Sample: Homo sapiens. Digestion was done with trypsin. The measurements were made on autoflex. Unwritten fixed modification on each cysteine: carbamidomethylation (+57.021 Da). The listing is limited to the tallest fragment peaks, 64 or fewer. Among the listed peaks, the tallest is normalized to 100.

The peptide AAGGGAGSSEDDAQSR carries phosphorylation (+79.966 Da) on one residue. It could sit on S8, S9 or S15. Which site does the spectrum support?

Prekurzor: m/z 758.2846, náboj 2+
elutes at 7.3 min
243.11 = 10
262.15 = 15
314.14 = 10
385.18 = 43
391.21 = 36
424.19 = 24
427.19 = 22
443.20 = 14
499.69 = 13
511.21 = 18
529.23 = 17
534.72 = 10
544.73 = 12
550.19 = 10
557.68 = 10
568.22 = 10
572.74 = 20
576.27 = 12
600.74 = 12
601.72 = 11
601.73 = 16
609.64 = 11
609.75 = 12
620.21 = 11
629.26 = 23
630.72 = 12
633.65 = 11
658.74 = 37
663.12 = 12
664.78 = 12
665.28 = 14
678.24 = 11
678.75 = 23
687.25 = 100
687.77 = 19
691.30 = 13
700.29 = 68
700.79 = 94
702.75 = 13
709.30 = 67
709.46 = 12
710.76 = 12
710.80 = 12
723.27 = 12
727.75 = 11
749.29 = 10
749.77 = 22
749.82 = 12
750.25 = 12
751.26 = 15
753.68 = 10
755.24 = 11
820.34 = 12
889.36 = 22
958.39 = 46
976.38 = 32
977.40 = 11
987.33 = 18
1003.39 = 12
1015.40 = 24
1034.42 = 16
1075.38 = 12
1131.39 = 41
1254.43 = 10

Take b8 at 529.23 and y8 at 987.33: this evidence fits S9 and not S8. ion(s): y2 at 262.15, y5 at 576.27 and y6 at 691.30 | fits: S9 | does not fit: S15. The position is S9, as in AAGGGAGSS(ph)EDDAQSR.

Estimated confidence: confident
Peaks accounted for: y14^2+ (687.25), precursor-98^2+ (709.30), b6 (385.18), y10 (1131.39), y13^2+ (658.74), b7-18 (424.19), y14-17^2+ (678.75), y8-98 (889.36), precursor-17^2+ (749.77), y8 (987.33), b8 (529.23), y2 (262.15), y6 (691.30), y5 (576.27), y7 (820.34), y13-98^2+ (609.75), y11^2+ (601.72), y14-18^2+ (678.24), b14 (1254.43), y10-17^2+ (557.68), precursor-18^2+ (749.29), b5 (314.14)